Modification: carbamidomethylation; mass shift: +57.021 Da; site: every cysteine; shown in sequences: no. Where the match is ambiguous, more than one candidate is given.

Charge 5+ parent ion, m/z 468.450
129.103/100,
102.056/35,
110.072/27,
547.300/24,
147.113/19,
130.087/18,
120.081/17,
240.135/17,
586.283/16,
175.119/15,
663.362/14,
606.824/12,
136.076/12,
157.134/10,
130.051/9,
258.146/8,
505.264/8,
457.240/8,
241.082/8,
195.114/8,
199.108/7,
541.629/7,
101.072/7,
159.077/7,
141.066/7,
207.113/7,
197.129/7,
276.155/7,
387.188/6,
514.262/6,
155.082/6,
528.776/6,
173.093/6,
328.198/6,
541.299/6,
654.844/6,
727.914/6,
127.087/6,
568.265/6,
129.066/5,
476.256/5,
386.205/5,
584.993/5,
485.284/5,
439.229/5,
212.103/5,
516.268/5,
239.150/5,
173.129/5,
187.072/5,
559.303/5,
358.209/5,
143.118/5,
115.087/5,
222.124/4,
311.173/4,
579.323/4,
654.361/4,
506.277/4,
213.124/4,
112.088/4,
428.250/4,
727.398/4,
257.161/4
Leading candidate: KQAEEIGEKLHRTELATQEK (0.90)
Modified residues: none | Molecular formula: C99H168N30O35 | Calculated monoisotopic mass: 2337.2288 Da | Protein's organism: Homo sapiens | Neutral mass: 2337.214 Da | Residues the ladder does not order: K1-Q2, G7-E8, H11-A16, T17-Q18
Assignments: {"imm(Q)": 101.072, "imm(E)": 102.056, "imm(H)": 110.072, "imm(R-NH3)": 112.088, "y(1)-H2O": 129.103, "y(1)-NH3": 130.087, "y(1)": 147.113, "b(2)-H2O": 239.150, "b(2)-NH3": 240.135, "b(2)": 257.161, "y(2)-H2O": 258.146, "y(2)": 276.155, "b(3)-NH3": 311.173, "b(3)": 328.198, "y(3)-H2O": 386.205, "y(3)-NH3": 387.188, "IGEK internal": 428.250, "b(4)-H2O": 439.229, "b(4)": 457.240, "y(12)+++": 485.284, "y(4)": 505.264, "y(14)+++": 547.300, "b(5)-H2O": 568.265, "y(15)+++": 584.993, "b(5)": 586.283, "y(10)++": 606.824, "y(11)-H2O++": 654.361, "y(11)-NH3++": 654.844, "y(11)++": 663.362, "y(12)++": 727.398}

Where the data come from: This one is from Homo sapiens. The sample: material: peripheral blood mononuclear cells; treatment: inflammatory stimulation; extract: nuclear proteins; method: Q Exactive LC-MS/MS. Protease: trypsin. How were the ions fragmented? By HCD.